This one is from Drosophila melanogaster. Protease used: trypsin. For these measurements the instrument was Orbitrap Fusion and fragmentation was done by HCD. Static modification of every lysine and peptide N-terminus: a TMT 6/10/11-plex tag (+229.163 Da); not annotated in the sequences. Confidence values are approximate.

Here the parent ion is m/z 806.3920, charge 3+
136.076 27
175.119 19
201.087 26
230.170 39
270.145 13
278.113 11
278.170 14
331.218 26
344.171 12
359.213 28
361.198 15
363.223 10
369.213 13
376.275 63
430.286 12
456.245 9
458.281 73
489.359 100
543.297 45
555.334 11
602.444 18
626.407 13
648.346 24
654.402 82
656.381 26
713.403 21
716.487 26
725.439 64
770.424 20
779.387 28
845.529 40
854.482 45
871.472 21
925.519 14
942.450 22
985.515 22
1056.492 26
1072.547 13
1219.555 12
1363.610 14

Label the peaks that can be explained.
136.076 [imm(Y)], 175.119 [y1], 201.087 [int AE], 230.170 [cleaved tag], 278.113 [int YN], 331.218 [a1], 344.171 [y2-NH3], 359.213 [b1], 361.198 [y2], 430.286 [a2], 458.281 [b2], 555.334 [b3], 626.407 [a4], 648.346 [y5], 654.402 [b4], 725.439 [b5], 779.387 [y6], 854.482 [b6], 925.519 [b7], 942.450 [y7], 1056.492 [y8], 1219.555 [y9], 1363.610 [y11]

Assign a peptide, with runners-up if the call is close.
EVPVAEAEGSYNYMSTVWR
Estimated confidence: 0.99

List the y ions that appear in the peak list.
y1, y2, y5, y6, y7, y8, y9 and y11.

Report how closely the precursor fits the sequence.
m/z calculated: 806.3930. Resulting error: -1.3 ppm.

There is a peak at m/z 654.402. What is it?
You are looking at b4 at m/z 654.402, which corresponds to the first 4 residues (EVPV), charge 1+.

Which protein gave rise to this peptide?
Leucine-rich PPR motif-containing protein, mitochondrial (bsf, Q9VJ86), residues 776 to 794.